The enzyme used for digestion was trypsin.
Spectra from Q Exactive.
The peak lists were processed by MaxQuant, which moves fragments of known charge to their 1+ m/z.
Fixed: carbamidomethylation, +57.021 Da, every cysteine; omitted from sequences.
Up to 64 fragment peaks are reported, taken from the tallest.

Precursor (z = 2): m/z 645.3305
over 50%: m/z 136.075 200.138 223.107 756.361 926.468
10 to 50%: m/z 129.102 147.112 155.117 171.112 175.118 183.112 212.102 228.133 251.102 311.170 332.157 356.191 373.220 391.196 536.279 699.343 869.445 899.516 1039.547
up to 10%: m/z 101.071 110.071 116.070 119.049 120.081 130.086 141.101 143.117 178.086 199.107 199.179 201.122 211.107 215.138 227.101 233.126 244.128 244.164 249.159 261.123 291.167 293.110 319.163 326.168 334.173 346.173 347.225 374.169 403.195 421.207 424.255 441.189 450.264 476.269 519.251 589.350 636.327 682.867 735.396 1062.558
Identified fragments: 175.118 [y(1)]; 373.220 [y(3)]; 536.279 [y(4)]; 699.343 [y(5)]; 756.361 [y(6)]; 869.445 [y(7)]; 926.468 [y(8)]; 1039.547 [y(9)]; 251.102 [b(2)]; 421.207 [b(4)]; 356.191 [y(3)-NH3]; 519.251 [y(4)-NH3]; 346.173 [b(3)-H2O]; 403.195 [b(4)-H2O]; 223.107 [a(2)]; 636.327 [parent-H2O(2+)]; 143.117 [IG-CO internal]; 171.112 [IG internal]; 199.107 [PT internal]; 228.133 [GLG internal]; 233.126 [YP-CO internal]; 261.123 [YP internal]; 334.173 [YIG internal]; 391.196 [GLGY internal]; 136.075 [Imm-Y]
Possible identities: {"SYIGLGYYPTR": "99%"}
Chemical formula: C61H88N14O17
Explained intensity: 63%
Bond coverage: 8 of 10
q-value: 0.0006